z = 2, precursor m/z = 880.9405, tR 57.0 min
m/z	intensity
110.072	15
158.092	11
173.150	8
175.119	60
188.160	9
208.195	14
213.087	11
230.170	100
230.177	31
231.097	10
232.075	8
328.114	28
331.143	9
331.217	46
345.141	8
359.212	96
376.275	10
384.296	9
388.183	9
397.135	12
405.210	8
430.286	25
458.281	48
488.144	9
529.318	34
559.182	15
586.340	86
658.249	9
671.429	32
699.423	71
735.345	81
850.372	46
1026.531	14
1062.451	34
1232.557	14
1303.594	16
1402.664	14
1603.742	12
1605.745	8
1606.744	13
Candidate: [+229.1629]-EVAGLPDDC[+57.0215]AVTER
Conf.: near certain, 99%
Calculated mass: 1759.8614 Da | Cleavages seen: 9 of 13 | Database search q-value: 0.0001 | Protein's organism: Homo sapiens | Residues the ladder does not order: P6-D7, C9-V11, T12-E13
Identified fragments:
110.072	15	unknown
158.092	11	y_1-NH3
173.150	8	unknown
175.119	60	y_1
188.160	9	unknown
208.195	14	unknown
213.087	11	int. PD
230.170	100	tag ion
230.177	31	unknown
231.097	10	int. TE
232.075	8	int. C[+57.0215]A
328.114	28	int. PDD
331.143	9	int. C[+57.0215]AV
331.217	46	a_1
345.141	8	unknown
359.212	96	b_1
376.275	10	unknown
384.296	9	unknown
388.183	9	y_3-NH3
397.135	12	unknown
405.210	8	y_3
430.286	25	a_2
458.281	48	b_2
488.144	9	int. PDDC[+57.0215]
529.318	34	b_3
559.182	15	int. PDDC[+57.0215]A
586.340	86	b_4
658.249	9	int. PDDC[+57.0215]AV
671.429	32	a_5
699.423	71	b_5
735.345	81	y_6
850.372	46	y_7
1026.531	14	b_8
1062.451	34	y_9
1232.557	14	y_11
1303.594	16	y_12
1402.664	14	y_13
1603.742	12	unknown
1605.745	8	unknown
1606.744	13	unknown

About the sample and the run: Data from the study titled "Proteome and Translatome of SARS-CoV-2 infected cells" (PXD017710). The sample was sourced from Homo sapiens. Conditions of this sample: run type: fraction series; material: cells; fraction: 1. Cleavage enzyme: trypsin. Acquired on Q Exactive HF with HCD.